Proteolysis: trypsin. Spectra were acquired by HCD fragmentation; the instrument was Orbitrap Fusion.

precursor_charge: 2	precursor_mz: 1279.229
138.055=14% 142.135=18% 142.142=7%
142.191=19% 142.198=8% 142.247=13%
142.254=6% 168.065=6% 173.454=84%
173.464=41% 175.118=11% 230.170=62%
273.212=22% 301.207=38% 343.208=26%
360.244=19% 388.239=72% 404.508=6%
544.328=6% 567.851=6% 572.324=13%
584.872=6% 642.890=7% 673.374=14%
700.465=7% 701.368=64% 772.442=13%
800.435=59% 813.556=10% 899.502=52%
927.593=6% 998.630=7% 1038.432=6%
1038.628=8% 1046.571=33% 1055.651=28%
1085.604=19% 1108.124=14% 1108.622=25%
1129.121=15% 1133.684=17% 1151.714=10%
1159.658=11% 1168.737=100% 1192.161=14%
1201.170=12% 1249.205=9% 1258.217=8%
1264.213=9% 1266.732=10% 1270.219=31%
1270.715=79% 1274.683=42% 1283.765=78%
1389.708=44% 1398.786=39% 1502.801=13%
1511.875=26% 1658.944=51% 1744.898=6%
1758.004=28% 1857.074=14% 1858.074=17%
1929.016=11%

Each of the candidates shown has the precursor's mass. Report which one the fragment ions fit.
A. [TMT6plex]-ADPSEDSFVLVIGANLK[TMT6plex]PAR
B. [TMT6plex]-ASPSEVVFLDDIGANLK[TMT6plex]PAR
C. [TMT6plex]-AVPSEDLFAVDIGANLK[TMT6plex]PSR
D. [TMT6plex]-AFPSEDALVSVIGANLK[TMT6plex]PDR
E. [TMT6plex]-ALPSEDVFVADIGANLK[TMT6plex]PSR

B. Counting the matched b and y ions gives 15 for A, 30 for B, 4 for C, 4 for D and 4 for E.

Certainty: confident
Matched peaks: {"175.12": "y1 +R", "343.21": "y3 +PA", "700.47": "y4 +K[TMT6plex]", "813.56": "y5 +L", "927.59": "y6 +N", "998.63": "y7 +A", "1055.65": "y8 +G", "1168.74": "y9 +I", "1283.77": "y10 +D", "1398.79": "y11 +D", "1511.88": "y12 +L", "1658.94": "y13 +F", "1758.00": "y14 +V", "1857.07": "y15 +V", "1085.60": "y18(2+) +PSE", "1129.12": "y19(2+) +S", "301.21": "b1 +[TMT6plex]-A", "388.24": "b2 +S", "572.32": "b4 +PS", "701.37": "b5 +E", "800.44": "b6 +V", "899.50": "b7 +V", "1046.57": "b8 +F", "1159.66": "b9 +L", "1274.68": "b10 +D", "1389.71": "b11 +D", "1502.80": "b12 +I", "1744.90": "b15 +GAN", "1108.12": "b17(2+) +LK[TMT6plex]", "1192.16": "b19(2+) +PA", "1038.63": "y8-NH3", "1151.71": "y9-NH3", "1266.73": "y10-NH3", "273.21": "a1", "360.24": "a2", "544.33": "a4", "673.37": "a5", "772.44": "a6", "1270.22": "prec-H2O(2+)", "1270.72": "prec-NH3(2+)", "230.17": "intact tag", "1108.62": "b17(2+) 13C", "1858.07": "y15 13C"}